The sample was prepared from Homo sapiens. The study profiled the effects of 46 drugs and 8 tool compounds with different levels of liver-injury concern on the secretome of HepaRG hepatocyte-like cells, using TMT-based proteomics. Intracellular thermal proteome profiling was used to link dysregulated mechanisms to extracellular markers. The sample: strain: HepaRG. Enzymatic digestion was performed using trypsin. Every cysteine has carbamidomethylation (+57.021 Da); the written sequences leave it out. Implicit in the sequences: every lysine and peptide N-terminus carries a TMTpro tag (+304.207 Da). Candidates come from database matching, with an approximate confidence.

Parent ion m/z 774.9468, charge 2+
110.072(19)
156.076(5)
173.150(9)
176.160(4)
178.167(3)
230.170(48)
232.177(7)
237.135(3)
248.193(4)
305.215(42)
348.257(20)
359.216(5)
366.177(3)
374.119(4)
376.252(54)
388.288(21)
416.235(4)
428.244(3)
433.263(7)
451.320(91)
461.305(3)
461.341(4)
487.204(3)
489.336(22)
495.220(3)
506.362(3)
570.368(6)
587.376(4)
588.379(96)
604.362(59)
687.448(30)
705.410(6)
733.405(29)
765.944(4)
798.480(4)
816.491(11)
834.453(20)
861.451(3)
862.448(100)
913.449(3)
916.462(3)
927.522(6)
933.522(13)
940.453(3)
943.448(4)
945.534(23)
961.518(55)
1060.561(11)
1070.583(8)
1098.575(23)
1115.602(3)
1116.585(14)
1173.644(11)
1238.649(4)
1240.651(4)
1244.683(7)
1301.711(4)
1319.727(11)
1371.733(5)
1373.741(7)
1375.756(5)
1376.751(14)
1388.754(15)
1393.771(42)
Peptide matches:
1. ALDEEVHK [99%]
Chemical formula: C56[13C]14H115N13[15N]4O21; Monoisotopic mass: 1547.8805 Da; Error: -0.9 ppm; Backbone bonds with an ion: 7 of 7; Species: Homo sapiens; Order not shown by the fragments: none
Peaks accounted for: 110.072 imm(H) | 237.135 internal VH | 305.215 intact tag | 348.257 a1 | 366.177 internal EVH | 374.119 internal DEE | 376.252 b1 | 451.320 y1 | 461.341 a2 | 487.204 internal LDEE | 489.336 b2 | 495.220 internal EEVH | 570.368 y2-H2O | 588.379 y2 | 604.362 b3 | 687.448 y3 | 705.410 a4 | 733.405 b4 | 765.944 prec-H2O++ | 798.480 y4-H2O | 816.491 y4 | 834.453 a5 | 862.448 b5 | 927.522 y5-H2O | 933.522 a6 | 945.534 y5 | 961.518 b6 | 1060.561 y6 | 1070.583 a7 | 1098.575 b7 | 1173.644 y7